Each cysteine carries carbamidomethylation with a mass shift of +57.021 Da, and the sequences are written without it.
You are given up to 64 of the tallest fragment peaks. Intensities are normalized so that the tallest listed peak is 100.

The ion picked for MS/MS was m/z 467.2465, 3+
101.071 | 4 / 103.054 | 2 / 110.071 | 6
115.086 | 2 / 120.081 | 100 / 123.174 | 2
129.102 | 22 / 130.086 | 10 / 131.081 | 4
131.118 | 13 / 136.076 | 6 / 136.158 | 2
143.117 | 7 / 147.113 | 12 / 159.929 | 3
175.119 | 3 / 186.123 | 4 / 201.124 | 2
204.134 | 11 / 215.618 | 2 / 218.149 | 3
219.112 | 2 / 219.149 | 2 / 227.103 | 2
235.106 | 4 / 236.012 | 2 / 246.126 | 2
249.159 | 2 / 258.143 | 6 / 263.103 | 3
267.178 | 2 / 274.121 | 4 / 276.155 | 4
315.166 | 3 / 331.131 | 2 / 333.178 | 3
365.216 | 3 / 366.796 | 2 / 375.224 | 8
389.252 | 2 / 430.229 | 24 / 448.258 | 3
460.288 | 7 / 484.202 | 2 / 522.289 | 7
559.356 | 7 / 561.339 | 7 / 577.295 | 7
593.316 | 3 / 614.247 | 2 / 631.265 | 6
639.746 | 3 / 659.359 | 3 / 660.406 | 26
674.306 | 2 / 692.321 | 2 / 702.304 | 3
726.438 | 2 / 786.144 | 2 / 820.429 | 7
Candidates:
  GKVYLFDFPEGK | near certain
Modifications: none | Chemical formula: C68H98N14O18 | Theoretical neutral mass: 1398.7184 Da | Mass error: -0.5 ppm | Share of listed intensity explained: 57% | Residues the ladder does not order: G1-K2, V3-Y4
What each peak is: 120.081 [Imm-F] | 129.102 [y1-H2O+] | 130.086 [y1-NH3+] | 136.076 [Imm-Y] | 147.113 [y1+] | 186.123 [b2+] | 204.134 [y2+] | 215.618 [y4++] | 227.103 [int PE] | 235.106 [int FD-CO] | 263.103 [int FD] | 267.178 [b3-H2O+] | 315.166 [y3-H2O+] | 333.178 [y3+] | 430.229 [y4+] | 448.258 [b4+] | 561.339 [b5+] | 577.295 [y5+] | 692.321 [y6+]

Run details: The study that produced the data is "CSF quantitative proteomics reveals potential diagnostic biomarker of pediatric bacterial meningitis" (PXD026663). Organism(s): Homo sapiens. Conditions of this sample: material: cerebrospinal fluid. Protein cleavage by trypsin. The data come from Q Exactive. Fragments with a clear isotope pattern were recalculated as singly charged ions.